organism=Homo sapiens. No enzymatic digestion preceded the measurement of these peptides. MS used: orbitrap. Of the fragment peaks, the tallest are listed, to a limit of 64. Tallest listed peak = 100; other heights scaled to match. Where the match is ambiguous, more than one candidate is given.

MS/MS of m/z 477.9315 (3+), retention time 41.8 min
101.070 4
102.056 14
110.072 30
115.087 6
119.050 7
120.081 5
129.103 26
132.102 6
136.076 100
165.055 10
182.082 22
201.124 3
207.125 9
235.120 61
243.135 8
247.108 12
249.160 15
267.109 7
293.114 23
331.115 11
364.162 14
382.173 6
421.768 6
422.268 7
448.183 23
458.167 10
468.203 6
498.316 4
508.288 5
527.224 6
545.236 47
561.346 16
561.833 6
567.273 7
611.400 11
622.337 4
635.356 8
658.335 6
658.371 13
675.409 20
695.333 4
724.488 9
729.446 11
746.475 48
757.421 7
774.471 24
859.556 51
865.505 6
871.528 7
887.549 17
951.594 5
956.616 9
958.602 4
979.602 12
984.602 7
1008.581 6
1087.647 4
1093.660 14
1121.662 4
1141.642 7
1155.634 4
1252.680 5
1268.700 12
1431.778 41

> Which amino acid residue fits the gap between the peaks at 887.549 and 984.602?
A gap of 97.053 fits proline (P), residue mass 97.053.

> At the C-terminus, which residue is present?
Tyrosine, written Y.

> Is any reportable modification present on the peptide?
Nope.

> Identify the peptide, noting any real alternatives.
YIRKNVIPHEY
Confidence in the match: very high

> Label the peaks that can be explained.
182.082,y1
448.183,y3
545.236,y4
1155.634,y9
1268.700,y10
561.346,b4
774.471,b6
887.549,b7
984.602,b8
1121.662,b9
293.114,y2-H2O
527.224,y4-H2O
658.371,b5-NH3
249.160,a2
859.556,a7
1093.660,a9
1431.778,prec
207.125,int(PH-CO)
235.120,int(PH)
267.109,int(HE)
364.162,int(PHE)
498.316,int(RKNV)
102.056,immonium E
110.072,immonium H
136.076,immonium Y

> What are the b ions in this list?
b4, b6, b7, b8 and b9.